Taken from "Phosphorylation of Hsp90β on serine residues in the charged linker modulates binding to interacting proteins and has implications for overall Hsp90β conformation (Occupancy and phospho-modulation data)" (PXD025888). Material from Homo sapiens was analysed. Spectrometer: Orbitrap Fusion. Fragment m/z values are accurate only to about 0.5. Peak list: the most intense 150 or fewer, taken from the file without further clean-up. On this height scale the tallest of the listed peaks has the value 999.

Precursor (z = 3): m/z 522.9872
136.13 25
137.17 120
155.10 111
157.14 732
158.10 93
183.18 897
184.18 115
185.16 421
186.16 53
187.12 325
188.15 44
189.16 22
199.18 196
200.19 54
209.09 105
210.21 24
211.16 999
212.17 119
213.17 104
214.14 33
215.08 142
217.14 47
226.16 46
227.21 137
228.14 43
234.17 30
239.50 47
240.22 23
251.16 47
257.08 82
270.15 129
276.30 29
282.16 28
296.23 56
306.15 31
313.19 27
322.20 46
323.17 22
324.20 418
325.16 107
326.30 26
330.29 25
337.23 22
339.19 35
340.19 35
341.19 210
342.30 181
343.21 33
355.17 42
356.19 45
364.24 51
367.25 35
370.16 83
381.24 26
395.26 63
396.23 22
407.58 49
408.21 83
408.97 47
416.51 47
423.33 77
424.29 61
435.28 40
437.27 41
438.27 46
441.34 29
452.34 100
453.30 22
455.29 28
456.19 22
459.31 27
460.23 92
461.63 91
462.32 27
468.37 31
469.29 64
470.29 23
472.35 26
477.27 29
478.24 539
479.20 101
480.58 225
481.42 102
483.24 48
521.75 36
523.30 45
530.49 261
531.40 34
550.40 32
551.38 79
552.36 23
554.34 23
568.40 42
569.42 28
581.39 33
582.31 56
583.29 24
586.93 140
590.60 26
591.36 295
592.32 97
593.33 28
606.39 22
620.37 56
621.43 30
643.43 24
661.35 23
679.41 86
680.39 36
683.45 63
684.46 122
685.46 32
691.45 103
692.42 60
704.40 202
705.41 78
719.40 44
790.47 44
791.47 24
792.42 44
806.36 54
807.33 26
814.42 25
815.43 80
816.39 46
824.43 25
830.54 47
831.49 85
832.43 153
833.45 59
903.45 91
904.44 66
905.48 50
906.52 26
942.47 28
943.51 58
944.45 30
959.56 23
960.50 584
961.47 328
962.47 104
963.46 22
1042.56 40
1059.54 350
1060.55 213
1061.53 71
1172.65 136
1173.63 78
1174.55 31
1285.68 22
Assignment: ALPLIVGAQLIHADK[Label:13C(6)15N(2)], probability 99%
Share of listed intensity explained: 44%
Annotation: y1-H2O at 137.17, y1 at 155.10, a2 at 157.14, b2 at 185.16, y2 at 270.15, b3 at 282.16, y3-NH3 or b7-H2O^2+ at 324.20, y3 at 341.19, b4 at 395.26, b4 M+1 at 396.23, y8^2+ at 452.34, y4-H2O at 460.23, y13^3+ at 461.63, y4 at 478.24, y4 M+1 at 479.20, y10^2+ at 530.49, y11^2+ at 586.93, y5 at 591.36, y5 M+1 at 592.32, y6 at 704.40, y6 M+1 at 705.41, y7-NH3 at 815.43, y7-NH3 M+1 at 816.39, y7 at 832.43, y7 M+1 at 833.45, y8 at 903.45, y8 M+1 at 904.44, y9 at 960.50, y9 M+1 at 961.47, y10 at 1059.54, y10 M+1 at 1060.55, y11 at 1172.65, y11 M+1 at 1173.63, y12 at 1285.68